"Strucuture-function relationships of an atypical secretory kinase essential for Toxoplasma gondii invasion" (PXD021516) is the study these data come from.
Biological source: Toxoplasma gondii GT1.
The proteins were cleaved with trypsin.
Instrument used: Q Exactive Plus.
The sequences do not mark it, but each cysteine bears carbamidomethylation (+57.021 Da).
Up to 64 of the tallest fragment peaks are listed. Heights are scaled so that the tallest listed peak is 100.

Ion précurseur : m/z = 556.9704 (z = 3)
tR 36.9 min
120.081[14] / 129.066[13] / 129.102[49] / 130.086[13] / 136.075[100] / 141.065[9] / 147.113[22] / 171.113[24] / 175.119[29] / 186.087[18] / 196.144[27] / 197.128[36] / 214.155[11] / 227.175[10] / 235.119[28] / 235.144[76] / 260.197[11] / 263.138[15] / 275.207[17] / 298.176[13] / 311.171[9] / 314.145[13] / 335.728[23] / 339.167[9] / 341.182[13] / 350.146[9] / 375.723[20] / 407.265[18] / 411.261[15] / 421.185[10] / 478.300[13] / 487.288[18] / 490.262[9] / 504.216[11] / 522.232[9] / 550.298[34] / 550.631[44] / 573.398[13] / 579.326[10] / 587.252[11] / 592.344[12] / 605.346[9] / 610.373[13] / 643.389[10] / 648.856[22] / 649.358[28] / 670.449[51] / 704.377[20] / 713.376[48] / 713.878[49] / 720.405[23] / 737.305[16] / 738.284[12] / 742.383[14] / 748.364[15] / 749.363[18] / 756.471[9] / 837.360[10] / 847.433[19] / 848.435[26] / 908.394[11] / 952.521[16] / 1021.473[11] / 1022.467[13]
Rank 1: YVPHDATTNPSLLLK
ID confidence: 90%
Theoretical neutral mass: 1667.8883 Da
Precursor error: +0.7 ppm
Backbone bonds with an ion: 5 of 14
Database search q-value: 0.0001
Taxon: Toxoplasma gondii
Precursor neutral mass: 1667.889 Da
Fragment ions: 147.113 is y1; 260.197 is y2; 573.398 is y5; 670.449 is y6; 335.728 is y6++; 263.138 is b2; 129.102 is y1-H2O; 130.086 is y1-NH3; 235.144 is a2; 298.176 is int(PSL); 350.146 is int(PHD); 411.261 is int(PSLL); 421.185 is int(PHDA); 522.232 is int(PHDAT); 136.075 is Y immonium